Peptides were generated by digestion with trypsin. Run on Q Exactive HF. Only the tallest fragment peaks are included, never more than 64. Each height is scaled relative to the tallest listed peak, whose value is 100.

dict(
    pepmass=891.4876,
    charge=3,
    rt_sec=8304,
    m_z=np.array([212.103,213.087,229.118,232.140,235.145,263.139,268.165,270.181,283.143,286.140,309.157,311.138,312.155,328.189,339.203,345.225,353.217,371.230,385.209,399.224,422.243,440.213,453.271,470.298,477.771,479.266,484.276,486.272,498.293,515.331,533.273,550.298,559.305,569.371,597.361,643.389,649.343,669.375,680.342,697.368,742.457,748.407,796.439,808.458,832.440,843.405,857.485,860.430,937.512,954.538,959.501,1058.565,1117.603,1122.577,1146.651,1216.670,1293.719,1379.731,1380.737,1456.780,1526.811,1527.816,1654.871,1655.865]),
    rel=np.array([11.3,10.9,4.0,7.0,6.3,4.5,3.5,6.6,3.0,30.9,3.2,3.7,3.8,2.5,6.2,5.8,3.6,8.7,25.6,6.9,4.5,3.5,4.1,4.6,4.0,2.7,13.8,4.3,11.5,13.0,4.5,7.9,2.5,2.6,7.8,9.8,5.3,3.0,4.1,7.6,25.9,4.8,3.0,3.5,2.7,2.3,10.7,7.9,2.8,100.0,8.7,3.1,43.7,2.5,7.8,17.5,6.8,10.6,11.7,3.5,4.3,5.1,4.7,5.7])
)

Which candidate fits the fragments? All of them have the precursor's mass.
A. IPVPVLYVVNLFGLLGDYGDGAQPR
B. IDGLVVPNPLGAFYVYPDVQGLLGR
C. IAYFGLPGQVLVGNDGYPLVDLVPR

B
The counts of b and y ions that match are 0 for A, 23 for B and 0 for C.

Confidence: very high
Peak assignments:
mz,ion
954.538,y9
1117.603,y10
286.140,b3
742.457,y7
385.209,DGLV internal
1216.670,y11
515.331,y5
1380.737,y12+i
498.293,b5
212.103,PN internal
213.087,PD internal
857.485,y8
1379.731,y12
643.389,y6
371.230,a4
550.298,y10-H2O(2+)
1146.651,b12
597.361,b6
232.140,y2
399.224,b4
1293.719,b13
270.181,GLV internal
235.145,YV-CO internal
339.203,PLGA internal
345.225,y3
1655.865,y15+i
1527.816,y13+i
1654.871,y15
470.298,a5
263.139,YV internal
422.243,PNPL internal
1526.811,y13
486.272,PLGAF internal
477.771,y9(2+)
229.118,b2
312.155,PDV internal
311.138,FY internal
268.165,PLG internal
808.458,b8
1456.780,b14
440.213,PDVQ internal
309.157,PNP internal
796.439,y22(3+)
283.143,FY-CO internal
937.512,y9-NH3
559.305,y10(2+)